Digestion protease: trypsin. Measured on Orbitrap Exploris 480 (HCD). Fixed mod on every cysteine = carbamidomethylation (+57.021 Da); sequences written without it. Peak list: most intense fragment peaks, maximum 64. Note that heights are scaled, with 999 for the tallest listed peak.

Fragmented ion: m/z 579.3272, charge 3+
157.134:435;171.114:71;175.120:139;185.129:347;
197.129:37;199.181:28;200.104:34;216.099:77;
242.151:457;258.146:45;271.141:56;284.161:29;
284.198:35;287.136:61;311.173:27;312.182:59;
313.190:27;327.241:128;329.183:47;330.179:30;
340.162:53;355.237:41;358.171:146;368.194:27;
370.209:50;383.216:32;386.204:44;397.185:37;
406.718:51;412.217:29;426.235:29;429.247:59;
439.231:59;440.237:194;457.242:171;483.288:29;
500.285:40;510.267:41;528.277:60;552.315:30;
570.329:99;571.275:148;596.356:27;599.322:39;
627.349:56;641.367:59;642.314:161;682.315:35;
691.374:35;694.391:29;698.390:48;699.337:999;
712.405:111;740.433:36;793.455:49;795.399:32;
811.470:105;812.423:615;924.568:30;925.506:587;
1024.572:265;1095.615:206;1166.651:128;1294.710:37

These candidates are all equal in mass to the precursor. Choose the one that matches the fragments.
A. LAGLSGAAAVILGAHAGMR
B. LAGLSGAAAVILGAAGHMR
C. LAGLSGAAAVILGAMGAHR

LAGLSGAAAVILGAMGAHR, option C. Count of matched b and y ions: 20 for A, 20 for B and 22 for C.

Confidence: firm, 99%
Fragment annotation:
175.120 y1
312.182 y2
383.216 y3
440.237 y4
571.275 y5
642.314 y6
699.337 y7
812.423 y8
406.718 y8 2+
925.506 y9
1024.572 y10
1095.615 y11
1166.651 y12
1294.710 y14
691.374 y15 2+
185.129 b2
242.151 b3
355.237 b4
570.329 b7
641.367 b8
712.405 b9
811.470 b10
682.315 y7-NH3
795.399 y8-NH3
552.315 b7-H2O
694.391 b9-H2O
793.455 b10-H2O
157.134 a2
327.241 a4
171.114 internal-GL
200.104 internal-GAA
216.099 internal-SGA
258.146 internal-GLS
271.141 internal-GAAA
284.198 internal-AVI
287.136 internal-SGAA
313.190 internal-AAAV
329.183 internal-AGLS